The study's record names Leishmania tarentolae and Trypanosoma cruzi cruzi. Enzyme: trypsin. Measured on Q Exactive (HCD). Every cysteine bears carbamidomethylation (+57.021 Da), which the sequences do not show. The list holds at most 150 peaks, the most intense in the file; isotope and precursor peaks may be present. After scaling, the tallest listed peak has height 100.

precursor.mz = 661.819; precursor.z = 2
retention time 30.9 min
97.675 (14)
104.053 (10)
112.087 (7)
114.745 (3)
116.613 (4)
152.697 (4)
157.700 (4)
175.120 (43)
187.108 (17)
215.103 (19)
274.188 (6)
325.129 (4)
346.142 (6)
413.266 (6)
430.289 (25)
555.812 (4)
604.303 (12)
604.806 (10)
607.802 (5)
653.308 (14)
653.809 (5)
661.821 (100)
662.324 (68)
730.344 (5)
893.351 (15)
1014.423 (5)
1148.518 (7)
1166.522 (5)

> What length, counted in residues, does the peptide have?
The peptide is 11 residues long.

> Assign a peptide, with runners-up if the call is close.
DVMSCKGDVRR (firm)

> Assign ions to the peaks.
175.120 = y1 | 430.289 = y3 | 604.303 = y10^2 | 215.103 = b2 | 346.142 = b3 | 893.351 = b8 | 1148.518 = b10 | 413.266 = y3-NH3 | 187.108 = a2 | 653.308 = p-NH3^2 | 661.821 = p^2 | 104.053 = imm. M | 112.087 = imm. R-NH3 | 604.806 = y10^2 iso1 | 653.809 = p-NH3^2 iso1 | 662.324 = p^2 iso1

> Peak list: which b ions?
b2, b3, b8 and b10.

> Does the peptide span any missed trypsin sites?
2: after K6 and R10.

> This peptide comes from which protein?
Uncharacterized protein (LtaPh_2409400, A0A640KIQ3, Leishmania tarentolae), residues 128 to 138.